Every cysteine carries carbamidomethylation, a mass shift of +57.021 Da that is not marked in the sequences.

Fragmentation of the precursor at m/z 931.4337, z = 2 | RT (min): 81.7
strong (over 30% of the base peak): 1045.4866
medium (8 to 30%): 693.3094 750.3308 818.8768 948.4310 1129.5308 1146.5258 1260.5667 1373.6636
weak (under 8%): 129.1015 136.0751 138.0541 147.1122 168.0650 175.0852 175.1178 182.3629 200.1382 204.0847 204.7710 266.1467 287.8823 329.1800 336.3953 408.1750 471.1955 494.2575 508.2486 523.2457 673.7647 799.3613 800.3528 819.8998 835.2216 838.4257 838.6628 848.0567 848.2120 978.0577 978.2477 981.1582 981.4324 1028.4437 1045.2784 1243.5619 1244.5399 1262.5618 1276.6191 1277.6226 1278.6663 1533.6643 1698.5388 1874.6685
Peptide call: GGLTCLNTPPTGPGFGCR
Assignment confidence: 99%
Error: -4.4 ppm; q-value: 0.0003; Organism: Mytilus edulis; Precursor neutral mass: 1860.853 Da; Order not fixed by the main ion series: G1-T4, P10-T11, P13-C17
Fragment ions: 175.1178 is y1, 200.1382 is a3, 329.1800 is b4, 471.1955 is b5-H2O, 523.2457 is y10++, 693.3094 is y6, 750.3308 is y7, 799.3613 is b8-H2O, 800.3528 is b8-NH3, 948.4310 is y9, 1028.4437 is y10-NH3, 1045.4866 is y10, 1146.5258 is y11, 1260.5667 is y12, 1373.6636 is y13

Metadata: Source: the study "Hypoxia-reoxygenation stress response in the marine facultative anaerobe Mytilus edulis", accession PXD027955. The sample material stems from Mytilus edulis. Experimental condition: material: digestive gland mitochondria; extract: phosphoprotein enrichment; treatment: normoxic control. Enzyme used for proteolysis: trypsin. The mass spectrometer was Q Exactive.